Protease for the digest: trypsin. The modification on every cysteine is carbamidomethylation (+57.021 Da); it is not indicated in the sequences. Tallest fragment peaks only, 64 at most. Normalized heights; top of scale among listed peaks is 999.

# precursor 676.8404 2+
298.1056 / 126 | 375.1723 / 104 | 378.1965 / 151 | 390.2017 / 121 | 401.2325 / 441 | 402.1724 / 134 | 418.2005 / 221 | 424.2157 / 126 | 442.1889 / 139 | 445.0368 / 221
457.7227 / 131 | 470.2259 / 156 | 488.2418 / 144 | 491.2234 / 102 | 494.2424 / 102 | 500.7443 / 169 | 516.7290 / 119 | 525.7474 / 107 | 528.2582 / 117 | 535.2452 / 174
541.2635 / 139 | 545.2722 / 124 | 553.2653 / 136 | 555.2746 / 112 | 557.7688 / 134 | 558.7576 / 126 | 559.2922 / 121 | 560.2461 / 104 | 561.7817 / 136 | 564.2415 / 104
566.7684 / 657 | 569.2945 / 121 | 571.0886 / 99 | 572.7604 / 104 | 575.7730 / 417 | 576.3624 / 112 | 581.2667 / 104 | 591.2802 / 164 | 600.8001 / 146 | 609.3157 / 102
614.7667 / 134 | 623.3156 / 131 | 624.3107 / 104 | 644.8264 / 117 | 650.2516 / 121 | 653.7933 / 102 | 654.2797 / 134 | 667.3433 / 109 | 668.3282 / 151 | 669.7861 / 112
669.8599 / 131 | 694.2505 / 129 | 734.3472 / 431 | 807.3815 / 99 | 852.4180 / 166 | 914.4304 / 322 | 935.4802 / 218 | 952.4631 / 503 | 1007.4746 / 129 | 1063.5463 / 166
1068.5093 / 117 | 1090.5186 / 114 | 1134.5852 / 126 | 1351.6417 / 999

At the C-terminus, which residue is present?
The residue is alanine (A).

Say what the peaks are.
y4 at 401.2325, y8 at 935.4802, y9 +Q at 1063.5463, y10 +A at 1134.5852, b4 at 418.2005, b5 +Y at 581.2667, b8 +KDQ at 952.4631, b10^2 +PT at 575.7730, y7-NH3^2 at 378.1965, b5-NH3 at 564.2415, b7-NH3 at 807.3815, b10-H2O^2 at 566.7684, b11-H2O^2 at 623.3156, precursor-NH3^2 at 668.3282, internal-DQPT at 442.1889, internal-QYKD at 535.2452

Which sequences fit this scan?
FAAQYKDQPTLA [99%]

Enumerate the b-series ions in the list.
b4, b5, b8 and b10.